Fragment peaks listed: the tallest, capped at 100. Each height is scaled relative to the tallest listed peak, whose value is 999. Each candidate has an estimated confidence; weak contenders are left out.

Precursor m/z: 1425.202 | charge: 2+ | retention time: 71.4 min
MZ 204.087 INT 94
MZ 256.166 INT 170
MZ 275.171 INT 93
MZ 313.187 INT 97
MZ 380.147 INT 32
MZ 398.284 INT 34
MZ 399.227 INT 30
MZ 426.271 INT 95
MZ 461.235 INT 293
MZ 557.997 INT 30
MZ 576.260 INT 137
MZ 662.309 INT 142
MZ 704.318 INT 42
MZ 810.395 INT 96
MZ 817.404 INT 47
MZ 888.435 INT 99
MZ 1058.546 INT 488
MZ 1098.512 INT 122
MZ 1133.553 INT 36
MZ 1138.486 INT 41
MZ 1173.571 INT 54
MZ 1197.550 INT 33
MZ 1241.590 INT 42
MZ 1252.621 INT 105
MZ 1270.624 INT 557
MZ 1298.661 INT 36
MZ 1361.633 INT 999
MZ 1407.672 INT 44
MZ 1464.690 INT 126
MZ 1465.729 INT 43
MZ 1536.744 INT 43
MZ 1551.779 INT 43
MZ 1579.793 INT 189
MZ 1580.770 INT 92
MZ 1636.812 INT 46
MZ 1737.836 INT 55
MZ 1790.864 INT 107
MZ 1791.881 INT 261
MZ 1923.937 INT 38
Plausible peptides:
1) AAIIGLDGGASWTTAGHPN(deam)GIALQDGEGAK [very strong]
PTMs: deamidation on N19; Theoretical neutral mass: 2848.3992 Da; Matched intensity: 63%; Cleavages seen: 16 of 29; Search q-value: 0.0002; Source protein: Profilin (DPMN_048050, A0A9D4I3M4); Protein positions: 21-50; Taxon: Dreissena polymorpha; Measured neutral mass: 2848.389 Da; Residues whose order the peaks leave open: A1-I3, I4-G5, L6-D7, G8-S11, T13-A15, G20-I21, G26-E27, G28-K30
Ion assignments: {"1270.624": "y13+", "1058.546": "y11+", "461.235": "y5+", "1791.881": "b19+", "1579.793": "b17+", "256.166": "b3+", "576.260": "y6+", "1464.690": "y15+", "1098.512": "y23++", "1252.621": "y13-H2O+", "888.435": "y9+", "313.187": "int ALQ", "810.395": "y17-NH3++", "426.271": "b5+", "275.171": "y3+", "1737.836": "y18+", "1173.571": "y12+", "817.404": "y8+", "1407.672": "y14+", "1551.779": "a17+", "704.318": "y7+", "1923.937": "y19+"}

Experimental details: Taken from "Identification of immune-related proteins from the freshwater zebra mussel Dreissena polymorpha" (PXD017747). The sample material stems from Dreissena polymorpha. The study looks for immune proteins of the zebra mussel Dreissena polymorpha by exposing pooled hemolymph ex vivo for 4 h to the protozoan Cryptosporidium parvum or to RNA poly I:C (a virus mimic), against unexposed controls. Hemocytes and plasma were analysed separately by label-free shotgun proteomics, with five replicates per condition and compartment. The digestion used trypsin. Analysis was carried out on Q Exactive HF.